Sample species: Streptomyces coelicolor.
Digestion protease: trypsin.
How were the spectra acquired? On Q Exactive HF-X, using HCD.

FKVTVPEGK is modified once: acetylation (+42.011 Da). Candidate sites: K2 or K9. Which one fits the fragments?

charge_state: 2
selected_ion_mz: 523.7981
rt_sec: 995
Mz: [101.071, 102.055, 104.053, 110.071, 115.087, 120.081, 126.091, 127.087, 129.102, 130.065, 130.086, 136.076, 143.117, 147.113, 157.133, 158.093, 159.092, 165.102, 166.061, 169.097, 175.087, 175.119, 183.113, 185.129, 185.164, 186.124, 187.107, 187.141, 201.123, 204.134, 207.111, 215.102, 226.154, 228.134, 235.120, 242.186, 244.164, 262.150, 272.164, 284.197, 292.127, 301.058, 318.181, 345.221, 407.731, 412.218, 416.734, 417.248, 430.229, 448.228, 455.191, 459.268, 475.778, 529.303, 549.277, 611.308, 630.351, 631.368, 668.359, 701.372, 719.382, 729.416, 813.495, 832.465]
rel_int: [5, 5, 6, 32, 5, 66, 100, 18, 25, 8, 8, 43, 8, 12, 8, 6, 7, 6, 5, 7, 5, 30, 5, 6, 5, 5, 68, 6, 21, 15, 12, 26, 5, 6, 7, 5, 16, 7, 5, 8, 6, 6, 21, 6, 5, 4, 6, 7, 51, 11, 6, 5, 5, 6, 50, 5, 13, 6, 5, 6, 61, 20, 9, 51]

Evidence: b2 at 318.181, y4 at 430.229 and y7 at 729.416. Fits K2. Does not fit K9. The position is K2, as in FK[Acetyl]VTVPEGK.

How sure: near certain
Peaks accounted for: {"126.091": "Imm-K(ac)-NH3", "187.107": "y2-NH3", "120.081": "Imm-F", "430.229": "y4", "129.102": "y1-H2O", "318.181": "b2", "729.416": "y7", "204.134": "y2", "630.351": "y6", "147.113": "y1", "130.086": "y1-NH3", "143.117": "Imm-K(ac)", "417.248": "b3", "529.303": "y5", "102.055": "Imm-E", "186.124": "y2-H2O", "412.218": "y4-H2O"}